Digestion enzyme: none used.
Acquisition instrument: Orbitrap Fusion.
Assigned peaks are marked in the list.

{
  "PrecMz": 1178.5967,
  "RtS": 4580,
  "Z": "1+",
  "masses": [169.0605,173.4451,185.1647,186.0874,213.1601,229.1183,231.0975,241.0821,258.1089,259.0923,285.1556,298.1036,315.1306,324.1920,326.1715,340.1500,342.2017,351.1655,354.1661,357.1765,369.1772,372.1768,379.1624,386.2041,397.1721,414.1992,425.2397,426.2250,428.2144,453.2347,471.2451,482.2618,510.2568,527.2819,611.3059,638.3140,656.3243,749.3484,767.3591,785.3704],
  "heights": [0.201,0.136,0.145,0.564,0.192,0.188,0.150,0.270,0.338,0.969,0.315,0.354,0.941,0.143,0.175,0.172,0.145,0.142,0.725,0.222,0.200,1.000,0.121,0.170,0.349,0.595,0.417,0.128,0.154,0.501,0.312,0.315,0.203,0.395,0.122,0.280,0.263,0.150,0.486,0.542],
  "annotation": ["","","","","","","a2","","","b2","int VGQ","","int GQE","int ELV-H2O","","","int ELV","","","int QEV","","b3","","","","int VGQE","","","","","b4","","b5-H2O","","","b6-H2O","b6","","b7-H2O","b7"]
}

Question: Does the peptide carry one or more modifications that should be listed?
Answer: No.

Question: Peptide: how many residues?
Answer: Length: 10 residues.

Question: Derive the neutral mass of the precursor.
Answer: By the relation M = (m/z − 1.00728) × 1, M is 1177.589 Da.

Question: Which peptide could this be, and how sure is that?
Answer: EELVGQEVLY
Est. probability: 0.99
Other candidates: none found

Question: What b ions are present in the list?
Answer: b2, b3, b4, b6 and b7.